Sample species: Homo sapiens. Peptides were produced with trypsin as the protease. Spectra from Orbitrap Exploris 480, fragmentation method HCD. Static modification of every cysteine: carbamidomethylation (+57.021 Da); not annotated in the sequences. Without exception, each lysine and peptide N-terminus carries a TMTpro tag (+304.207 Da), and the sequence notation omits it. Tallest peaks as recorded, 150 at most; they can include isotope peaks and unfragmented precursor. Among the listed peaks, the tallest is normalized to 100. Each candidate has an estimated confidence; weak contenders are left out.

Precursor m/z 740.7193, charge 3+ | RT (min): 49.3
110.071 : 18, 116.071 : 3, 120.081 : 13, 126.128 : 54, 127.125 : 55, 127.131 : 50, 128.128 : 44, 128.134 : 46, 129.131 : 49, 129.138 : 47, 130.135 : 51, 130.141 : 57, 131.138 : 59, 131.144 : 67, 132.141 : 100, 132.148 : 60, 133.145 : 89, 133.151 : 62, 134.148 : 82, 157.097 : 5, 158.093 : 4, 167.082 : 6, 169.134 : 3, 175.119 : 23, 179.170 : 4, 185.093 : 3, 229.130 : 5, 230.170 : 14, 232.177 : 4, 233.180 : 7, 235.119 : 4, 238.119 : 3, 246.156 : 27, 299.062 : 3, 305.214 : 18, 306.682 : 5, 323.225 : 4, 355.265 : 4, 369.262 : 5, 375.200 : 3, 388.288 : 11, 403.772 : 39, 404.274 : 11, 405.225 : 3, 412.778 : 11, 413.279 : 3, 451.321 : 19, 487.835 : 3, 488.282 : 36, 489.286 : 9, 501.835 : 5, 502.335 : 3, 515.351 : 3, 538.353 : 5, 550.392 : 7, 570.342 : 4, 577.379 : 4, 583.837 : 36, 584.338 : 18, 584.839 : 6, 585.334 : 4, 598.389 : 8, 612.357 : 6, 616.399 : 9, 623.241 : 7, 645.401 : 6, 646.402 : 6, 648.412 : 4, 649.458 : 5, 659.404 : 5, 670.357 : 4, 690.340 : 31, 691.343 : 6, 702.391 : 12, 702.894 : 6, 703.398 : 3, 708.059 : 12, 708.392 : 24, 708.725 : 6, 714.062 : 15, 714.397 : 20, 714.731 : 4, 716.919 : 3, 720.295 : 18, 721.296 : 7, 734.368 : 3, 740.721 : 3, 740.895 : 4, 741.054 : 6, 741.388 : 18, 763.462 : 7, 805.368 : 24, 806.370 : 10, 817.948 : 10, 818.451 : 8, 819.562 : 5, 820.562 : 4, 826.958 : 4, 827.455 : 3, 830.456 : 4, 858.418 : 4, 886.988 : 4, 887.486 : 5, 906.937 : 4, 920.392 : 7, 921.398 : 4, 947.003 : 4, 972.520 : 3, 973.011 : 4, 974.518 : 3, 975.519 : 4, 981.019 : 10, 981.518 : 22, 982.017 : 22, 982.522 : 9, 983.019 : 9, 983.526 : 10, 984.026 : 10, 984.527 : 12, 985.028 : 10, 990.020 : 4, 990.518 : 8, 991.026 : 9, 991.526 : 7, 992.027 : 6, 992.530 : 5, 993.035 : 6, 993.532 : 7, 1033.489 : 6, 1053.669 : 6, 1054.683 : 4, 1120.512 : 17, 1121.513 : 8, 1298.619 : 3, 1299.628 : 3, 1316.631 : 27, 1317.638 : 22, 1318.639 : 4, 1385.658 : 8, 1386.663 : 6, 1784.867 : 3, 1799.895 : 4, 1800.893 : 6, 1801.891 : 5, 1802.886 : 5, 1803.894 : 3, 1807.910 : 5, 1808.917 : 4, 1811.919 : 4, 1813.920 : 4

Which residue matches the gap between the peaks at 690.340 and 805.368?
Gap 115.028: aspartate (D), residue mass 115.027.

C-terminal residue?
R, that is, arginine.

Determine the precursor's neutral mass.
The expression (m/z − 1.00728) × 3 evaluates to 2219.136 Da.

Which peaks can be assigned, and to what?
y1 175.119 | y2 246.156 | y3 375.200 | y4 488.282 | y6 690.340 | y7 805.368 | y8 920.392 | y10 1120.512 | y12 1316.631 | b1++ 369.262 | b7++ 708.392 | y1-NH3 158.093 | y2-NH3 229.130 | y12-H2O 1298.619 | y13-H3PO4 1385.658 | b2-NH3 887.486 | b2-H3PO4++ 403.772 | b4-H3PO4++ 501.835 | b7-H3PO4++ 659.404 | b8-H3PO4++ 716.919 | b10-H3PO4++ 817.948 | b10-NH3++ 858.418 | precursor-H3PO4+++ 708.059 | precursor+++ 740.721 | whole tag 305.214 | reporter ion 126.128 | reporter ion 127.125 | reporter ion 127.131 | reporter ion 128.128 | reporter ion 128.134 | reporter ion 129.131 | reporter ion 129.138 | reporter ion 130.135 | reporter ion 130.141 | reporter ion 131.138 | reporter ion 131.144 | reporter ion 132.141 | reporter ion 132.148 | reporter ion 133.145 | reporter ion 133.151 | reporter ion 134.148 | b2-H3PO4++ M+1 404.274 | y4 M+1 489.286 | b4-H3PO4++ M+1 502.335 | y6 M+1 691.343 | precursor+++ M+1 741.054 | y7 M+1 806.370 | b10-H3PO4++ M+1 818.451 | y8 M+1 921.398 | y10 M+1 1121.513 | y12-H2O M+1 1299.628 | y12 M+1 1317.638 | y12 M+2 1318.639 | y13-H3PO4 M+1 1386.663

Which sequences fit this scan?
KS[Phospho]PVSLDDSDIEAR
Estimated confidence: high, 99%
Not ruled out: -

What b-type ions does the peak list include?
b1 and b7.

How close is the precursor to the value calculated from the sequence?
Theoretical m/z 740.7183; mass error +1.3 ppm.

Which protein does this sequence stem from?
Centrosomal protein of 112 kDa (CEP112, Q8N8E3), residues 194 to 207.